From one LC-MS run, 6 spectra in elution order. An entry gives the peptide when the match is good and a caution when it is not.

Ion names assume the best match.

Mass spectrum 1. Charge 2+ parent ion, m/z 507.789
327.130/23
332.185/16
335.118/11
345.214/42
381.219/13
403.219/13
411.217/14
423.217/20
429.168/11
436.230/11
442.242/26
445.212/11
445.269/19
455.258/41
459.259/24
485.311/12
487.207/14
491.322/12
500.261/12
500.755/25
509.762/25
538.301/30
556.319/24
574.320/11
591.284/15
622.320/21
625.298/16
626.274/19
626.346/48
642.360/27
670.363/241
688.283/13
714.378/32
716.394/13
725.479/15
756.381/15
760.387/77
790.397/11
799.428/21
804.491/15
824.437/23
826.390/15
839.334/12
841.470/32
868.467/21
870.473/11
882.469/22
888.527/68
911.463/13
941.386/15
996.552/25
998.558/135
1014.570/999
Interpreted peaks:
- 345.214: y3 +PTK
- 459.259: y4 +N
- 556.319: b5
- 670.363: b6 +N
- 868.467: b8 +PT
- 1014.570: precursor
Putative IDs:
1. RQAVTNPTK, outside chance, 30%

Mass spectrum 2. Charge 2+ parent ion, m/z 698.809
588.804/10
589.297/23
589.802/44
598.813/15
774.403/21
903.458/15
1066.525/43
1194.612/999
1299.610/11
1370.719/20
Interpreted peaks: nothing assigned
Putative IDs: no confident match

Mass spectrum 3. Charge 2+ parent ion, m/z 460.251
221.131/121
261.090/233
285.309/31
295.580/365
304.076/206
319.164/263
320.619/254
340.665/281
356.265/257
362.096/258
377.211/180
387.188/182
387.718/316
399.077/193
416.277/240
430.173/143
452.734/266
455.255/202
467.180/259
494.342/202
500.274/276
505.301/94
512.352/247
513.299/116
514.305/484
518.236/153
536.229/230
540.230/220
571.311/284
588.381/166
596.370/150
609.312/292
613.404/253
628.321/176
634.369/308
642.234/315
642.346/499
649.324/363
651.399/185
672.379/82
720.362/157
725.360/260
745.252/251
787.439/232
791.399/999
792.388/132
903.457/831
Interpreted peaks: nothing assigned
Putative IDs: none found

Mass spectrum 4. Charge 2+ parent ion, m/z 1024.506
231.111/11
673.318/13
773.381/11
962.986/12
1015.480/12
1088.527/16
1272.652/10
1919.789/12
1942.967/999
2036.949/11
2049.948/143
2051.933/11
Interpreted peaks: nothing assigned
Putative IDs: no confident match

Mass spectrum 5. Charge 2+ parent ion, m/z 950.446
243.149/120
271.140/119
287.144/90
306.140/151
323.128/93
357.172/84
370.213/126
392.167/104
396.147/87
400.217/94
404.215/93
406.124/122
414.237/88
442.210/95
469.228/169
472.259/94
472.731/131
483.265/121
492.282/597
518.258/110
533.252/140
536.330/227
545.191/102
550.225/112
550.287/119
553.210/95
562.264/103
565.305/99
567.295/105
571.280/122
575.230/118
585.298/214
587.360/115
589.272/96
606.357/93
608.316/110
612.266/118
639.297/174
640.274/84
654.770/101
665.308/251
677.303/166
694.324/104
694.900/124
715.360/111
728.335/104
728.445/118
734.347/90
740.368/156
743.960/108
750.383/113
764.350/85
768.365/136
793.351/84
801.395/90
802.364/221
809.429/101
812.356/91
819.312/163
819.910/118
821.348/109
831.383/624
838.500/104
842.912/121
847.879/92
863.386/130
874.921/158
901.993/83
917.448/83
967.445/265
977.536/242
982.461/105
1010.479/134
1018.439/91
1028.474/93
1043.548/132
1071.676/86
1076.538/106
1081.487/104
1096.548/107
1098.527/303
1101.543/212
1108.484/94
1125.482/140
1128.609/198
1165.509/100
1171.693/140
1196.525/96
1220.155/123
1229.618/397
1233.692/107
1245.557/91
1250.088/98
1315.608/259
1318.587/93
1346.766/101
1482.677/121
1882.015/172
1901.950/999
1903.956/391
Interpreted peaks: nothing assigned
Putative IDs: unknown

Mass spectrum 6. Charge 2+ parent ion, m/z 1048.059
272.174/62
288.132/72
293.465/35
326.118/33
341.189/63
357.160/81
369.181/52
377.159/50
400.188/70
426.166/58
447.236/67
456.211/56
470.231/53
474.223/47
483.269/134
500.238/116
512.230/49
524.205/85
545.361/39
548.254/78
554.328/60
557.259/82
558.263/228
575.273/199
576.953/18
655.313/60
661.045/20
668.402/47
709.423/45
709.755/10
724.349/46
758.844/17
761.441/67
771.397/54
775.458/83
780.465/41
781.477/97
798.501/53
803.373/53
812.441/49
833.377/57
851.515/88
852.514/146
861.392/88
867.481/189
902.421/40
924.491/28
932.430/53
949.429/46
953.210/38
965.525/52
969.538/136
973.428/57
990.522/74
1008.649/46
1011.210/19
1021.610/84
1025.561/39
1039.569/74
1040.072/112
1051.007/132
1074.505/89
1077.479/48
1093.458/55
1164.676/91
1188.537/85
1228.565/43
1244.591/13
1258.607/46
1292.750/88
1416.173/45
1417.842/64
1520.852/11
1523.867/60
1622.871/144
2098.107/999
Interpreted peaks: nothing assigned
Putative IDs: unidentified

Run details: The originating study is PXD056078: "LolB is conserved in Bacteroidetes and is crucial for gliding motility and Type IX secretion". The sample comes from Flavobacterium johnsoniae. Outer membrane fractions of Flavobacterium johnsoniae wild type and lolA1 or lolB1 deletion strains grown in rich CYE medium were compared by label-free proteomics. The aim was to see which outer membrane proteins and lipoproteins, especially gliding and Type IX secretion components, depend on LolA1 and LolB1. Digestion: trypsin. Data acquired on timsTOF Pro.